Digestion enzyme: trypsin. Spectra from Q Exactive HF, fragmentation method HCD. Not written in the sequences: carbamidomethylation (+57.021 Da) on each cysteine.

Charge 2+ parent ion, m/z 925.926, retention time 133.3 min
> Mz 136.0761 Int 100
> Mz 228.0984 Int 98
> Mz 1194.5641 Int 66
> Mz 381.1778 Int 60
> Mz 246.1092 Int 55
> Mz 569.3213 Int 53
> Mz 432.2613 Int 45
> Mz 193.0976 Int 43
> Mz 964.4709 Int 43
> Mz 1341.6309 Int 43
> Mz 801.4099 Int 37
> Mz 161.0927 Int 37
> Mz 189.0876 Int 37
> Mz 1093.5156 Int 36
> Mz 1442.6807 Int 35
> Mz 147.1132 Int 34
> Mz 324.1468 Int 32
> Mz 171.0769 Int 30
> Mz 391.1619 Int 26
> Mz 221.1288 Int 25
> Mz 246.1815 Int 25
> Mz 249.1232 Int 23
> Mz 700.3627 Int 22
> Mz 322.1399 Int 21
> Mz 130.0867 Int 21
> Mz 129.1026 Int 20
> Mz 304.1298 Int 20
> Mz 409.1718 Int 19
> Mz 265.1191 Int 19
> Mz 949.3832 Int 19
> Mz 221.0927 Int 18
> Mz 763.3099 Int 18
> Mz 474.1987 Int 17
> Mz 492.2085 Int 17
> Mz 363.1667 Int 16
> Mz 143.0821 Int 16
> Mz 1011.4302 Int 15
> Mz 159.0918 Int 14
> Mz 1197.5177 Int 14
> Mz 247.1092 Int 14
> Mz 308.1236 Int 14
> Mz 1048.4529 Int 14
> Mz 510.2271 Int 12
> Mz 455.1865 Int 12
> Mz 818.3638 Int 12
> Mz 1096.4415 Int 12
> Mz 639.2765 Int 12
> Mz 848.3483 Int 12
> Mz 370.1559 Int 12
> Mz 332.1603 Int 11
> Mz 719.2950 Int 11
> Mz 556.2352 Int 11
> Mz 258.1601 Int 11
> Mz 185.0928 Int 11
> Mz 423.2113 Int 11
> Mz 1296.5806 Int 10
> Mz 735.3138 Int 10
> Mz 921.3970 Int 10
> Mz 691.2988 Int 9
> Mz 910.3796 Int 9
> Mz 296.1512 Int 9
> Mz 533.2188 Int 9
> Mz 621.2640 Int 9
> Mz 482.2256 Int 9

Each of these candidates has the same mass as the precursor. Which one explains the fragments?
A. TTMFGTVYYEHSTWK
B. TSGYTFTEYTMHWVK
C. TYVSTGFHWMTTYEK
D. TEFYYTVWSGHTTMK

B - TSGYTFTEYTMHWVK.

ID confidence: high, 99%
Ions assigned: y1 147.1132, y2 246.1815, y3 432.2613, y4 569.3213, y5 700.3627, y6 801.4099, y7 964.4709, y8 1093.5156, y9 1194.5641, y10 1341.6309, y11 1442.6807, b2 189.0876, b3 246.1092, b4 409.1718, y1-H2O 129.1026, y1-NH3 130.0867, b2-H2O 171.0769, b3-H2O 228.0984, b4-H2O 391.1619, b5-H2O 492.2085, b6-H2O 639.2765, a2 161.0927, a4 381.1778, int(GY-CO) 193.0976, int(GY) 221.0927, int(TF-CO) 221.1288, int(YT-H2O) 247.1092, int(TF) 249.1232, int(YT) 265.1191, int(HW-CO) 296.1512, int(GYT-H2O) 304.1298, int(SGY) 308.1236, int(GYT) 322.1399, int(HW) 324.1468, int(TMH) 370.1559, int(MHW) 455.1865, int(YTMH) 533.2188, int(TMHW) 556.2352, imm(Y) 136.0761, imm(W) 159.0918